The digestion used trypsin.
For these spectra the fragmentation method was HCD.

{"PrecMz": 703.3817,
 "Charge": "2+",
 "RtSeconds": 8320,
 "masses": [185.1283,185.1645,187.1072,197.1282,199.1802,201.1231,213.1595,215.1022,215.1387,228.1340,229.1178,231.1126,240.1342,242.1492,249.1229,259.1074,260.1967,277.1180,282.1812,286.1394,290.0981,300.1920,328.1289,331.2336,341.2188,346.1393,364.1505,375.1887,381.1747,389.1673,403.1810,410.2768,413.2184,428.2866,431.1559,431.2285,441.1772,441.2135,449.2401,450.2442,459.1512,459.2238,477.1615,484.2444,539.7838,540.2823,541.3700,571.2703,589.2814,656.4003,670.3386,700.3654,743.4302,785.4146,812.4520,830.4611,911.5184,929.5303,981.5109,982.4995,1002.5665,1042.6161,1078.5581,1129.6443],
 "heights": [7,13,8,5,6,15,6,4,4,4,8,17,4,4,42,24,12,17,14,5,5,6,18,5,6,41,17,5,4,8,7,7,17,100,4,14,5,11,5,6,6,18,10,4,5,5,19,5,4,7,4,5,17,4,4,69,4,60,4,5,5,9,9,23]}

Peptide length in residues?
Number of residues: 13.

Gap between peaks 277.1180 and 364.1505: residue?
Measured gap 87.0325 versus residue mass 87.0320: a match to serine (S).

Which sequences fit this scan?
EFSIVSSDIPALK, confident, 99%

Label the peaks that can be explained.
185.1283: internal-AL
185.1645: internal-IV-CO
187.1072: internal-VS
201.1231: internal-SI
213.1595: internal-IV
229.1178: internal-DI
249.1229: a2
259.1074: b2-H2O
260.1967: y2
277.1180: b2
282.1812: internal-IPA
290.0981: internal-SSD
300.1920: internal-SIV
331.2336: y3
346.1393: b3-H2O
364.1505: b3
389.1673: internal-VSSD
403.1810: internal-SSDI
410.2768: y4-H2O
428.2866: y4
459.2238: b4-H2O
541.3700: y5
656.4003: y6
743.4302: y7
812.4520: y8-H2O
830.4611: y8
911.5184: y9-H2O
929.5303: y9
1042.6161: y10
1129.6443: y11

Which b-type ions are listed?
b2 and b3.

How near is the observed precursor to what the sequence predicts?
Calculated m/z 703.3823 implies an error of -0.9 ppm.

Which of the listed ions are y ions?
y2, y3, y4, y5, y6, y7, y8, y9, y10 and y11.